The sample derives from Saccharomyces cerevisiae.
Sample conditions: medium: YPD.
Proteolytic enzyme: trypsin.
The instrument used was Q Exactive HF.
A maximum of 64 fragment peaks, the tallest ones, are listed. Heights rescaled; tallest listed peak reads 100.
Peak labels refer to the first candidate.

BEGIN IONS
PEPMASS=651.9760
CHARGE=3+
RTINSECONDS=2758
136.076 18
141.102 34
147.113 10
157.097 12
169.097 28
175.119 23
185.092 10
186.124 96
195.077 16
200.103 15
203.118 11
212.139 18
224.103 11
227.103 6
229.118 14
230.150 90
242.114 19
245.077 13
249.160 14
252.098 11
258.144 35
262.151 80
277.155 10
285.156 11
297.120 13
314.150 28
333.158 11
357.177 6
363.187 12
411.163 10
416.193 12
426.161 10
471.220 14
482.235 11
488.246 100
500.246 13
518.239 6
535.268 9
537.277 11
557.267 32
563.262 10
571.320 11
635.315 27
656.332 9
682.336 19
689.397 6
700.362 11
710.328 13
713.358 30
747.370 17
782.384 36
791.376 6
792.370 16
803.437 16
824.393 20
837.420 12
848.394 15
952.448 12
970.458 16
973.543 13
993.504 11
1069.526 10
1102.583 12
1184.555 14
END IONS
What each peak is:
mz,ion
147.11,y1
363.19,y3
500.25,y4
557.27,y5
656.33,y6
713.36,y7
357.18,y7++
970.46,y9
1069.53,y10
535.27,y10++
1184.56,y11
482.24,y4-H2O
242.11,y4-NH3++
824.39,y8-NH3
952.45,y9-H2O
186.12,a2
285.16,int(QGV)
411.16,int(GHTD)
Candidates:
1) NVEDAQLDVEQGVGHTDK - near certain
Monoisotopic mass: 1952.9076 Da
Precursor error: -0.7 ppm
Explained intensity: 27%
Cleavages seen: 9 of 17
Organism: Saccharomyces cerevisiae
Observed mass: 1952.906 Da
Order not shown by the fragments: N1-L7, E10-Q11, T16-D17